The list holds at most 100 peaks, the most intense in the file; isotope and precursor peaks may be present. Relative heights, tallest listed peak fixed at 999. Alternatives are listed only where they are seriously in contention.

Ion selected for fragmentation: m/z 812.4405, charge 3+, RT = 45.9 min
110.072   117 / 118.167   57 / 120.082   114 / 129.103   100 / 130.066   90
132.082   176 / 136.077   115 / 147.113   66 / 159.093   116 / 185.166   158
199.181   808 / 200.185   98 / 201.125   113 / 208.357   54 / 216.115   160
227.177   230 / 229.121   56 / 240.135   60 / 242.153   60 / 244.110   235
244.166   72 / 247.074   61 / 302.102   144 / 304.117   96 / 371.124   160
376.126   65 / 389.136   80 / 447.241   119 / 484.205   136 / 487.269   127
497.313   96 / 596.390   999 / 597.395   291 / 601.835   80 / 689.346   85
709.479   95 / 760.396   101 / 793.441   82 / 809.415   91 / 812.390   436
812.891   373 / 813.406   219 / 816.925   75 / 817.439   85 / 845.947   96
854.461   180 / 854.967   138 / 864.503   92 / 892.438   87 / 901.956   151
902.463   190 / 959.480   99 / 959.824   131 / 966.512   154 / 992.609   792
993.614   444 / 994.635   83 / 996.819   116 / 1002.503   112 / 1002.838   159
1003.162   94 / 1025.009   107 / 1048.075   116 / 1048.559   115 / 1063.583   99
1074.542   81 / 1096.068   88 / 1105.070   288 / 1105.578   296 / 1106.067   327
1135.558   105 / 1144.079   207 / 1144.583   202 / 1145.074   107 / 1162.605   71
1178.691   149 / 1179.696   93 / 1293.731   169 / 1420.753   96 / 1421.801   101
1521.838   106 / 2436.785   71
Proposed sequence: LIDDASIWTQNWPWIPRVPK
Posterior probability: 0.90
Calculated monoisotopic mass: 2434.2798 Da
Share of listed intensity explained: 44%
Bonds covered: 9 of 19
Protein match: Molybdopterin oxidoreductase (C3Y92_08225, A0A4P6HJE4)
Measured neutral mass: 2434.300 Da
Order taken from the database: D3-I7, T9-N11, P13-W14, P16-V18
Peak assignments: 129.103: y1-H2O; 147.113: y1; 159.093: imm(W); 199.181: a2; 200.185: a2 M+1; 201.125: int(SI); 227.177: b2; 229.121: int(ID); 244.166: y2; 302.102: int(DDA); 596.390: y5; 597.395: y5 M+1; 709.479: y6; 845.947: y13-NH3^2; 854.461: y13^2; 854.967: y13^2 M+1; 992.609: y8; 993.614: y8 M+1; 1096.068: y18-H2O^2; 1105.070: y18^2; 1105.578: y18^2 M+1; 1178.691: y9; 1179.696: y9 M+1; 1521.838: y12

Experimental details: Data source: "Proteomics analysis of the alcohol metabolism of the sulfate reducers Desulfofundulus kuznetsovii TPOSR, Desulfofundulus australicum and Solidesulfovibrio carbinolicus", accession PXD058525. Conditions of this sample: material: cells; genotype: wild type; treatment: electron donor: ethanol; dose: 20 mM; medium: sulfate basal medium with cobalt and vitamin B12; time: mid-exponential phase. Peptides were generated by digestion with trypsin. Recorded with HCD fragmentation (instrument: Orbitrap Exploris 480).